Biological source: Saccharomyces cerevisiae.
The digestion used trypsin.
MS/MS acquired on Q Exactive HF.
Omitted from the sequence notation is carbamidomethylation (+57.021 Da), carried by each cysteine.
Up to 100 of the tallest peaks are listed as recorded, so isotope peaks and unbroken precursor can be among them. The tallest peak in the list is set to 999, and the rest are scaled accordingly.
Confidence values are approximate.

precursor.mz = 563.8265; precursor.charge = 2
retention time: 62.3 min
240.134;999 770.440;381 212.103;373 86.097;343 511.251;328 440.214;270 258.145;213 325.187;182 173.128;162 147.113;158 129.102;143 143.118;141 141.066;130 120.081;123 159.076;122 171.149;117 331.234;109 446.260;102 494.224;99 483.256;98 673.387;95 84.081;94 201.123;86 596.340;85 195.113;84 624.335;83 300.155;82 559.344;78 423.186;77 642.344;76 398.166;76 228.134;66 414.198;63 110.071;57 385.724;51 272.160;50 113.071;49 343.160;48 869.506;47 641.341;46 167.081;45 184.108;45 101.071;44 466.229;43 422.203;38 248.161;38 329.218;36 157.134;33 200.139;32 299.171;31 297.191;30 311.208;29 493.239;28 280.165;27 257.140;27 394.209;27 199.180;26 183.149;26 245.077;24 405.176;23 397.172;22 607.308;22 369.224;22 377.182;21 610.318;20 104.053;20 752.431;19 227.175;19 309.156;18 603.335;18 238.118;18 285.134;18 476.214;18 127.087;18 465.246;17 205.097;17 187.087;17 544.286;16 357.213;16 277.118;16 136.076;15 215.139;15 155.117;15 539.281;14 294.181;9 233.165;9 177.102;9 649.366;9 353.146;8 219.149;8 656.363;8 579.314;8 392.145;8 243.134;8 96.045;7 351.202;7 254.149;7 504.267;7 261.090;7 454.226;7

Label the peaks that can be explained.
147.113 is y1, 331.234 is y3, 446.260 is y4, 559.344 is y5, 673.387 is y6, 770.440 is y7, 385.724 is y7++, 869.506 is y8, 159.076 is b2, 258.145 is b3, 357.213 is b4, 129.102 is y1-H2O, 656.363 is y6-NH3, 752.431 is y7-H2O, 141.066 is b2-H2O, 240.134 is b3-H2O, 329.218 is a4, 173.128 is internal TV-CO, 184.108 is internal PN-CO, 200.139 is internal NL-CO, 201.123 is internal TV, 212.103 is internal PN, 228.134 is internal NL, 300.155 is internal LDA, 325.187 is internal PNL, 343.160 is internal NLD, 414.198 is internal NLDA, 440.214 is internal PNLD, 511.251 is internal PNLDA, 624.335 is internal PNLDAI, 84.081 is imm K-NH3, 86.097 is imm L/I

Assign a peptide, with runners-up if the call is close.
GTVVPNLDAIK
Estimated confidence: 99%

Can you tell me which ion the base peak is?
The identity of the m/z 240.134 peak is b3-H2O: the first 3 residues (GTV), charge 1+ after loss of water.

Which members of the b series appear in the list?
b2, b3 and b4.

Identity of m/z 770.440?
m/z 770.440 corresponds to y7, i.e. the last 7 residues (PNLDAIK), charge 1+.